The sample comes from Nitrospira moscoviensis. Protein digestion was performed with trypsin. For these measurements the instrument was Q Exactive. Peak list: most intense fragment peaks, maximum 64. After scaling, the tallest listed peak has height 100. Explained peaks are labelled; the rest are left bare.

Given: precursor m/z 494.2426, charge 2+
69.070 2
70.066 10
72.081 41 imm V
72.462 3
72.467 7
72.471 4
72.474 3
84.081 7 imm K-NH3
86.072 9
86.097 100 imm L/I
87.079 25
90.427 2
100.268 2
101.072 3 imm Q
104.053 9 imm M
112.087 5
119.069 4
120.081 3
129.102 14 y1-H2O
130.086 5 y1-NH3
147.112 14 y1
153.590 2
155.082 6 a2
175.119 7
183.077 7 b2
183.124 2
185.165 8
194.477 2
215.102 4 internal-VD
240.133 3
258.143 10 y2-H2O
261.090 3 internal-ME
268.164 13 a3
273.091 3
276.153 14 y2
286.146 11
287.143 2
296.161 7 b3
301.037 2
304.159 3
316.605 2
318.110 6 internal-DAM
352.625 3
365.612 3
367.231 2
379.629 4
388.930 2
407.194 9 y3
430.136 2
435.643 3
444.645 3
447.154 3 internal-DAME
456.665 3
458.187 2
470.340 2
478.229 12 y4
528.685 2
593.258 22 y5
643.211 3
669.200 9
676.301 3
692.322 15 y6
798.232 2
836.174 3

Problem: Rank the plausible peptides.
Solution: (pyro)-QAIVDAMEK [0.99]